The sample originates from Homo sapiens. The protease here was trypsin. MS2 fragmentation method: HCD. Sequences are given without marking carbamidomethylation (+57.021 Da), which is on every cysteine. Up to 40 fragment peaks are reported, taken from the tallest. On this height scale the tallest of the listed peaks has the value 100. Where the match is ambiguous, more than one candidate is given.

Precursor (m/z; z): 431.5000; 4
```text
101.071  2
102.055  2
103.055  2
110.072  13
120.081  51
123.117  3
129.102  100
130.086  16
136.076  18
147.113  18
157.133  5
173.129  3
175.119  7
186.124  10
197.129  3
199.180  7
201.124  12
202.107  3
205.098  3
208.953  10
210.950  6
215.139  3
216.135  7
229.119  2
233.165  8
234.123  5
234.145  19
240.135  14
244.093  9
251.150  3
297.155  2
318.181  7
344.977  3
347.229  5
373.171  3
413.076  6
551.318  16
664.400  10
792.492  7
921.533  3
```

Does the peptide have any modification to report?
Modifications to report: none.

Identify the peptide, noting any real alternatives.
IGKENFIEKLGFISK
Certainty: very strong

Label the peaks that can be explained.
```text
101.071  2 ?
102.055  2 E immonium
103.055  2 ?
110.072  13 ?
120.081  51 F immonium
123.117  3 ?
129.102  100 y1-H2O
130.086  16 y1-NH3
136.076  18 ?
147.113  18 y1
157.133  5 ?
173.129  3 ?
175.119  7 ?
186.124  10 ?
197.129  3 ?
199.180  7 ?
201.124  12 ?
202.107  3 ?
205.098  3 ?
208.953  10 ?
210.950  6 ?
215.139  3 ?
216.135  7 y2-H2O
229.119  2 ?
233.165  8 ?
234.123  5 ?
234.145  19 y2
240.135  14 ?
244.093  9 ?
251.150  3 ?
297.155  2 ?
318.181  7 internal-LGF
344.977  3 ?
347.229  5 y3
373.171  3 ?
413.076  6 ?
551.318  16 y5
664.400  10 y6
792.492  7 y7
921.533  3 y8
```

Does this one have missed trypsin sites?
Yes, 2; the enzyme did not cut after K3 and K9.